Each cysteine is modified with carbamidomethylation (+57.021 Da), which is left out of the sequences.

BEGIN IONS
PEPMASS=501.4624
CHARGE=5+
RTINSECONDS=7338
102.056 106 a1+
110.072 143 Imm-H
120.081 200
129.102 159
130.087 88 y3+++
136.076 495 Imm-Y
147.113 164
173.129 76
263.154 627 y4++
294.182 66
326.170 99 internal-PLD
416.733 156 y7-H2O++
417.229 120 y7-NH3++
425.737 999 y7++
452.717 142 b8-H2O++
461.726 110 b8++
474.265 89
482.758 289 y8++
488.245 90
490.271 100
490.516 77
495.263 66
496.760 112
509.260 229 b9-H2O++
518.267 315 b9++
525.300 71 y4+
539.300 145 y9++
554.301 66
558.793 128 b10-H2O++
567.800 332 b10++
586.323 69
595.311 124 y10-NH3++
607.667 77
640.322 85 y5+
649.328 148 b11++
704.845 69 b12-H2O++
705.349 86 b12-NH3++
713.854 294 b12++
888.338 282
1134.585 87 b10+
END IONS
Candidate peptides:
  EGAIHREELVYELNPLDHRGR - 99%
PTMs: none; Molecular formula: C108H171N35O34; Calculated monoisotopic mass: 2502.2728 Da; Precursor error: +1.1 ppm; Share of listed intensity explained: 76%; Cleavages seen: 10 of 20; Neutral mass: 2502.276 Da; Stretches of unproven order: E1-E8, P15-L16, R19-R21

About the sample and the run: The sample was obtained from Homo sapiens. Conditions of this sample: method: Q Exactive, LC-MS/MS. Cleaved with trypsin. Fragmentation method: HCD.